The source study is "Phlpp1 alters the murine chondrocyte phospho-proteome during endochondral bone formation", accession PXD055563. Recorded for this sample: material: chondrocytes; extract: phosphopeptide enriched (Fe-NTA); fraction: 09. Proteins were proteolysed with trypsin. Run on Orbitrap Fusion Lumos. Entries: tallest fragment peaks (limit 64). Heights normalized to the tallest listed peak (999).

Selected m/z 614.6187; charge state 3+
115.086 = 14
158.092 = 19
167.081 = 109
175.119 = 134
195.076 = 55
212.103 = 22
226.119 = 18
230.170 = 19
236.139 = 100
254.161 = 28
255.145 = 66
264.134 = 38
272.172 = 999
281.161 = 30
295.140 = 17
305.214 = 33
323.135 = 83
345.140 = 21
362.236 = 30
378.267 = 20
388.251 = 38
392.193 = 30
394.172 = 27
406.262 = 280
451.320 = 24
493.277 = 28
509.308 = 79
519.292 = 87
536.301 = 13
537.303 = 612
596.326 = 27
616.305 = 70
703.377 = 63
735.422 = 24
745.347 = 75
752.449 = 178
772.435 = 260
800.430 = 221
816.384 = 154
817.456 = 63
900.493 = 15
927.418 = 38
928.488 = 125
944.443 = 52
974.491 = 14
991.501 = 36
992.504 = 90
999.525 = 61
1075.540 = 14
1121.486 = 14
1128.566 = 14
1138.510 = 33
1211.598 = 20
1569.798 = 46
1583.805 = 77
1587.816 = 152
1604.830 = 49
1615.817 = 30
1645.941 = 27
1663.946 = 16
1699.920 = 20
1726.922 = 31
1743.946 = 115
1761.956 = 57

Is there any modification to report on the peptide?
Yes, specifically a TMTpro tag on the N-terminus and phosphorylation on S4.

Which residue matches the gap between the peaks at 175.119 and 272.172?
The gap amounts to 97.053; the matching residue is proline (P) at residue mass 97.053.

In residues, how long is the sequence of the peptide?
It contains 13 residues.

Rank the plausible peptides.
[+304.2071]-TMPS[+79.9663]PQAETQDPR, secure, 99%

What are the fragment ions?
158.092 is y1-NH3; 175.119 is y1; 226.119 is PQ internal; 254.161 is y2-H2O; 255.145 is y2-NH3; 272.172 is y2; 305.214 is cleaved tag; 345.140 is TQD internal; 378.267 is a1; 406.262 is b1; 509.308 is a2; 519.292 is b2-H2O; 537.303 is b2; 616.305 is y5; 703.377 is b4-H3PO4; 745.347 is y6; 800.430 is b5-H3PO4; 816.384 is y7; 927.418 is y8-NH3; 928.488 is b6-H3PO4; 944.443 is y8; 999.525 is b7-H3PO4; 1128.566 is b8-H3PO4

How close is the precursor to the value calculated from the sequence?
The calculated m/z is 614.6190, so the error is -0.5 ppm.